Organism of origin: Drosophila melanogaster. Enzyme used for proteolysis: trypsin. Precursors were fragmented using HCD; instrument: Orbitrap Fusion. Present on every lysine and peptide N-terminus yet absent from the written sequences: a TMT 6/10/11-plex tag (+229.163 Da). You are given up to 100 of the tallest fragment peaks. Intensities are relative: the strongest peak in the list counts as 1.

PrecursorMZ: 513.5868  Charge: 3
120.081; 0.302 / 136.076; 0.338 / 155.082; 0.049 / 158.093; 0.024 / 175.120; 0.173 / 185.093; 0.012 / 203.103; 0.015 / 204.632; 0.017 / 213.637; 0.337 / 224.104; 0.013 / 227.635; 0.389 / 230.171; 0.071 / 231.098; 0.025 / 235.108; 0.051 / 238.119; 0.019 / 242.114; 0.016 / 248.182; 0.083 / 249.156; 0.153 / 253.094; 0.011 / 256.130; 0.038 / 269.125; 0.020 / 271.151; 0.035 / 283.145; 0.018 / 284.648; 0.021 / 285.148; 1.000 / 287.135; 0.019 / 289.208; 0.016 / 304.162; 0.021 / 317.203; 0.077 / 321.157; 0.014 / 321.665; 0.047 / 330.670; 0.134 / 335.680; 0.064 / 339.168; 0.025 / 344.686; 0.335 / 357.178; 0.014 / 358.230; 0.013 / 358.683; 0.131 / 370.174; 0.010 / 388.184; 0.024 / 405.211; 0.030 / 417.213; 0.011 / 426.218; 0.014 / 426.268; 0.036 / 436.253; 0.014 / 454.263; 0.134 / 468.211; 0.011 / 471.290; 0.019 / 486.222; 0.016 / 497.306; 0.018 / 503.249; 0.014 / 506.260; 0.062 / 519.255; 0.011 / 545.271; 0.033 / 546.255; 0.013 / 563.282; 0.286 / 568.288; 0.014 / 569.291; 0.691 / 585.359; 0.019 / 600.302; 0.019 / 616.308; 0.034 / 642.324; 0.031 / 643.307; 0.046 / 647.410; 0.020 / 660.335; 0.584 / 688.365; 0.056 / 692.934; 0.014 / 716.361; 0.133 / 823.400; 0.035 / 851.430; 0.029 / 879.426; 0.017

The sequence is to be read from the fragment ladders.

At charge 3+, a precursor m/z of 513.5868 gives a neutral mass of 1537.739 Da.

Series: y; read from: C-terminus; start: water plus a proton (19.018):
y1 175.120: +156.102 = R
y2 304.162: +129.042 = E
y3 405.211: +101.049 = T
y4 506.260: +101.049 = T
y5 563.282: +57.022 = G
y6 660.335: +97.053 = P
y7 823.400: +163.065 = Y
Remainder from the last y ion to MH+: 715.35 = a gap of unknown composition

The b series goes from the N-terminus, and its starting value is a proton (1.007):
b1 317.203: +316.196 = S with the terminal +229.16
b2 454.263: +137.060 = H
b3 569.291: +115.028 = D
b4 716.361: +147.070 = F
b5 879.426: +163.065 = Y

SHDFYPGTTER is the matched peptide, and its calculated mass is 1537.736 Da.

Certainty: high
Peak annotations:
  175.120 y1
  304.162 y2
  405.211 y3
  506.260 y4
  563.282 y5
  660.335 y6
  330.670 y6²⁺
  823.400 y7
  317.203 b1
  454.263 b2
  227.635 b2²⁺
  569.291 b3
  285.148 b3²⁺
  716.361 b4
  358.683 b4²⁺
  879.426 b5
  158.093 y1-NH3
  287.135 y2-NH3
  388.184 y3-NH3
  545.271 y5-H2O
  546.255 y5-NH3
  642.324 y6-H2O
  643.307 y6-NH3
  321.665 y6-H2O²⁺
  436.253 b2-H2O
  289.208 a1
  426.268 a2
  688.365 a4
  851.430 a5
  155.082 internal PG
  185.093 internal TT-H2O
  203.103 internal TT
  231.098 internal TE
  238.119 internal PGT-H2O
  253.094 internal HD
  256.130 internal PGT
  357.178 internal PGTT
  486.222 internal PGTTE
  120.081 imm(F)
  136.076 imm(Y)
  230.171 tag ion